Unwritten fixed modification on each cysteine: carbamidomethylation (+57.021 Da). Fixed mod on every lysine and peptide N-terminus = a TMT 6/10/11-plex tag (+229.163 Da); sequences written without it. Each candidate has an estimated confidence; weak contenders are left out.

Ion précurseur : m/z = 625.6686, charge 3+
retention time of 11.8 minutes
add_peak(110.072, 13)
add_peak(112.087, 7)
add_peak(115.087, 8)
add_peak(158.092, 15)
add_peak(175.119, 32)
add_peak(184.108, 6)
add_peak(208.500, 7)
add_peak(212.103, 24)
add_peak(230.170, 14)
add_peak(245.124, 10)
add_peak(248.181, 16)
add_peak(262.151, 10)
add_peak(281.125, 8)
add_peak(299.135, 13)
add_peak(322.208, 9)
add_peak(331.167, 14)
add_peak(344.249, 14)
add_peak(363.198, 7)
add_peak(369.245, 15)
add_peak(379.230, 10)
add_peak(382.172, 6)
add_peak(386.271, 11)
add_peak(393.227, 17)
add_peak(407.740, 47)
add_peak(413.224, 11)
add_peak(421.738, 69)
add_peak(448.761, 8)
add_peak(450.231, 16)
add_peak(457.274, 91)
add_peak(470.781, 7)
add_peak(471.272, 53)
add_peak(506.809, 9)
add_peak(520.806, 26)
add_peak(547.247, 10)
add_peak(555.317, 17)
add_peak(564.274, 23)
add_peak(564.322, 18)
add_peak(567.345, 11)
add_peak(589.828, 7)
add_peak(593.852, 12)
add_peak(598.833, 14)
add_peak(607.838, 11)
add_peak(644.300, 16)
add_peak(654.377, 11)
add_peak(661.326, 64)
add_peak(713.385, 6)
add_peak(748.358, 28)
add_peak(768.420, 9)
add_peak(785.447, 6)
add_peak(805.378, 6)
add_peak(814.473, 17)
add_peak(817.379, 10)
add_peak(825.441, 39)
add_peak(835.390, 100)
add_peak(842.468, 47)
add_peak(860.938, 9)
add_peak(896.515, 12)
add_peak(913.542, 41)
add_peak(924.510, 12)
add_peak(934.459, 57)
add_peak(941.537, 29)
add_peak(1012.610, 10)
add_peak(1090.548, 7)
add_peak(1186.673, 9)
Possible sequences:
1) RPTSNGVVSSPNSTSR	0.99
Modifications: only the fixed ones
Monoisotopic mass: 1873.9809 Da
Precursor mass error: +1.6 ppm
Explained intensity: 75%
Species: Homo sapiens
Observed mass: 1873.984 Da
Order not shown by the fragments: P2-N5
What each peak is: 175.119 -> y1, 262.151 -> y2, 363.198 -> y3, 450.231 -> y4, 564.274 -> y5, 661.326 -> y6, 331.167 -> y6^2, 748.358 -> y7, 835.390 -> y8, 934.459 -> y9, 1090.548 -> y11, 386.271 -> b1, 785.447 -> b5, 393.227 -> b5^2, 842.468 -> b6, 421.738 -> b6^2, 941.537 -> b7, 471.272 -> b7^2, 520.806 -> b8^2, 564.322 -> b9^2, 607.838 -> b10^2, 713.385 -> b12^2, 158.092 -> y1-17, 245.124 -> y2-17, 547.247 -> y5-17, 644.300 -> y6-17, 817.379 -> y8-18, 567.345 -> b3-17, 654.377 -> b4-17, 768.420 -> b5-17, 825.441 -> b6-17, 413.224 -> b6-17^2, 924.510 -> b7-17, 555.317 -> b9-18^2, 598.833 -> b10-18^2, 814.473 -> a6, 913.542 -> a7, 184.108 -> internal PN-28, 212.103 -> internal PN, 281.125 -> internal SPN-18, 299.135 -> internal SPN, 112.087 -> immonium R-17, 230.170 -> intact tag

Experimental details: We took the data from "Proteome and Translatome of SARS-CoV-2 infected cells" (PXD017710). In terms of species, the sample is from Homo sapiens. Sample conditions: run type: fraction series; material: cells; fraction: 5. The sample was digested using trypsin. Spectra were acquired by HCD fragmentation; the instrument was Q Exactive HF.